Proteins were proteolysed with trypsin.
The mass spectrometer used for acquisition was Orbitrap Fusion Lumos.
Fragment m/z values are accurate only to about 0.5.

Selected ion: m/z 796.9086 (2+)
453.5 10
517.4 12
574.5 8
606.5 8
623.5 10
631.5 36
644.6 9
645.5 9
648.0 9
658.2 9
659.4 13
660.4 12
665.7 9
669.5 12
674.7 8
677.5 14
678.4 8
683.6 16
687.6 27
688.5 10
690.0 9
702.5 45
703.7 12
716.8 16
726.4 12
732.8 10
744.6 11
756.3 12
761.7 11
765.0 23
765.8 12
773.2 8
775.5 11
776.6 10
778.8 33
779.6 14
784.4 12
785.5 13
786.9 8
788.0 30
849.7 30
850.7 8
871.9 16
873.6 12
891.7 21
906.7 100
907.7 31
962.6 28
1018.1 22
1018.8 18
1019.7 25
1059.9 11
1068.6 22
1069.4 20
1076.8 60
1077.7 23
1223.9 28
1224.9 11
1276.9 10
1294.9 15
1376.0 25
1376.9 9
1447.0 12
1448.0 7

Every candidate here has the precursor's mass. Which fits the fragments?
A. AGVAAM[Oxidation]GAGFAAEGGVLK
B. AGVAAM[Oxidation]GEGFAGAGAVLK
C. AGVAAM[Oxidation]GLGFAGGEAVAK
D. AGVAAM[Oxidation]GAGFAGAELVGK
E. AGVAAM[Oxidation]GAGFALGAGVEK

Option C: AGVAAM[Oxidation]GLGFAGGEAVAK.

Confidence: firm
Fragment annotation: b6 or y5 = 517.4; b7 or y6 = 574.5; y7 = 631.5; b8-H2O = 669.5; y15++ = 683.6; b8 = 687.6; b8 isotope = 688.5; y8 = 702.5; y8 isotope = 703.7; b9 = 744.6; y17++ = 761.7; parent-H2O++ = 788.0; y9 = 849.7; y9 isotope = 850.7; b10-H2O = 873.6; b10 = 891.7; y10 = 906.7; y10 isotope = 907.7; b11 = 962.6; y11 or b12 = 1019.7; y12 = 1076.8; y12 isotope = 1077.7; y13 = 1223.9; y13 isotope = 1224.9; b15 or y14-H2O = 1276.9; y14 = 1294.9; b16 = 1376.0; b16 isotope = 1376.9; b17 = 1447.0